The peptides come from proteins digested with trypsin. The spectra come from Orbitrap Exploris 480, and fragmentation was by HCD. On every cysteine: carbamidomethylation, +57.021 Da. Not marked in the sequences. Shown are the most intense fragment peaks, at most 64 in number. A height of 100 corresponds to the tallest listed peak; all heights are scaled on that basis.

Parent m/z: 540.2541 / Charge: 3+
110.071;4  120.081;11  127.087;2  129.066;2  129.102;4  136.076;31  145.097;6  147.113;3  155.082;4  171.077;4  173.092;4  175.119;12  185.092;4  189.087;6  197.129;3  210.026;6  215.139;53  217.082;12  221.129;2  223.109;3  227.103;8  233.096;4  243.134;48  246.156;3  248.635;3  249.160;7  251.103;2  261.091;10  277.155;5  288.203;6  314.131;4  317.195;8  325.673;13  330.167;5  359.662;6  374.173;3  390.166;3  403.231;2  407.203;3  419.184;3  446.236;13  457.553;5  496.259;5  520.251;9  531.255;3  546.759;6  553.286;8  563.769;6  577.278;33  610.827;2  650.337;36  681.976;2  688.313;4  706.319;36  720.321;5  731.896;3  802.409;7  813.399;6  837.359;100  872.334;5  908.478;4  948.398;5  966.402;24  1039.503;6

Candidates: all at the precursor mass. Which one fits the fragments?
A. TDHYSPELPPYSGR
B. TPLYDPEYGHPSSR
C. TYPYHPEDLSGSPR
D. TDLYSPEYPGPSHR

The answer is D, TDLYSPEYPGPSHR. Totals of matched b and y ions: 2 for A, 2 for B, 1 for C and 13 for D.

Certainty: 99%
Peak identities: 650.34 = y(6) | 136.08 = imm Y | 325.67 = y(6)^2 | 217.08 = b(2) | 175.12 = y(1) | 520.25 = y(9)^2 | 553.29 = y(5) | 563.77 = y(10)^2 | 813.40 = y(7) | 1039.50 = y(9) | 189.09 = a(2) | 330.17 = b(3) | 496.26 = y(4) | 110.07 = imm H | 390.17 = internal PEY | 248.64 = y(4)^2 | 407.20 = y(7)^2